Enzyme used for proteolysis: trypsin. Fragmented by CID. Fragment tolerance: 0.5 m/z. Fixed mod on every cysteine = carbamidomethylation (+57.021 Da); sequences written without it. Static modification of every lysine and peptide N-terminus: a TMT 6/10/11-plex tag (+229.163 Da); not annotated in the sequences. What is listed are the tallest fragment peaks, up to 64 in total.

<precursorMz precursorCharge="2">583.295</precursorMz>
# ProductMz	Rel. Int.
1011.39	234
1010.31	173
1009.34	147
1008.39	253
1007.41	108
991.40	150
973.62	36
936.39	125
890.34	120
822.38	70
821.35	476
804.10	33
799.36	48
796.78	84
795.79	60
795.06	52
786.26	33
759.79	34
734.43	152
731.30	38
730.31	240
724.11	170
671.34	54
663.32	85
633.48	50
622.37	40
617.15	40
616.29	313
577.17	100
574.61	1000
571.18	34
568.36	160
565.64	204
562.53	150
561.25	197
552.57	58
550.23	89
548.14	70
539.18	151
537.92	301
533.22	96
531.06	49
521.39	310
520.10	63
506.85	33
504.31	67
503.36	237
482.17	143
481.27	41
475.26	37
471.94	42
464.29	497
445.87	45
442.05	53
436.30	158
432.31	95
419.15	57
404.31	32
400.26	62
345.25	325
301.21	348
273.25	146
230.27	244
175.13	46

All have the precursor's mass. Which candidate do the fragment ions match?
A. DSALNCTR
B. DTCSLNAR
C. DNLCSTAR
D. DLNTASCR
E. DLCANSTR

Answer: A

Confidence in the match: 99%
Annotated peaks:
* 175.13 = y(1)+ +R
* 436.30 = y(3)+ +CT
* 550.23 = y(4)+ +N
* 663.32 = y(5)+ +L
* 734.43 = y(6)+ +A
* 821.35 = y(7)+ +S
* 345.25 = b(1)+ +D
* 432.31 = b(2)+ +S
* 503.36 = b(3)+ +A
* 616.29 = b(4)+ +L
* 730.31 = b(5)+ +N
* 890.34 = b(6)+ +C
* 991.40 = b(7)+ +T
* 419.15 = y(3)-NH3+
* 533.22 = y(4)-NH3+
* 973.62 = b(7)-H2O+
* 404.31 = a(2)+
* 475.26 = a(3)+
* 574.61 = parent-H2O++
* 504.31 = b(3)+ isotope
* 617.15 = b(4)+ isotope
* 731.30 = b(5)+ isotope
* 822.38 = y(7)+ isotope